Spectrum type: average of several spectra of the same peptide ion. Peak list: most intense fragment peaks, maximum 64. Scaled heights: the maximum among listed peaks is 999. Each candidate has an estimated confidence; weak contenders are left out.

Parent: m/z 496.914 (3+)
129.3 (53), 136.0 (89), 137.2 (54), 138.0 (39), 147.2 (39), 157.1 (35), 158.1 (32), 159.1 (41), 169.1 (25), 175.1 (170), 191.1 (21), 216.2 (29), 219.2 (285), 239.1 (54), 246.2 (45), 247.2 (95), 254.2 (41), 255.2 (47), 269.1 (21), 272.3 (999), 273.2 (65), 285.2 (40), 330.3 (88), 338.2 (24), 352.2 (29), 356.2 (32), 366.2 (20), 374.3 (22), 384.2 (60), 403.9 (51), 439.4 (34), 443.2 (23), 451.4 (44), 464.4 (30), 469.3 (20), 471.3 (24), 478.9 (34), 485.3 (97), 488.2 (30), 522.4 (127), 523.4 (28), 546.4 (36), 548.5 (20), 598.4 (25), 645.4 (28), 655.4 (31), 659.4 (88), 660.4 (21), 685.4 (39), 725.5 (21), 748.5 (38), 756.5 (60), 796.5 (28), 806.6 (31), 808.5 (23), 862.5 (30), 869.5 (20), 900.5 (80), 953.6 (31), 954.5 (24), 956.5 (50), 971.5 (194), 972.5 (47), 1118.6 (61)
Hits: {"VFASQSITHMDPR": "secure, 99%"}
Intensity explained: 51%
Fragment matches:
- y_1+ +R, 175.1
- y_2+ +P, 272.3
- y_5+ +HMD, 655.4
- y_6+ +T, 756.5
- y_7+ +I, 869.5
- y_8+ +S, 956.5
- y_8++, 478.9
- b_2+ +VF, 247.2
- b_9+, 971.5
- y_2-H2O+, 254.2
- y_2-NH3+, 255.2
- b_9-H2O+, 953.6
- a_2+, 219.2
- b_9+ 13C, 972.5

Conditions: Sample from Zea mays. The experiment used HCD for fragmentation. Fragment tolerance: 0.5 m/z.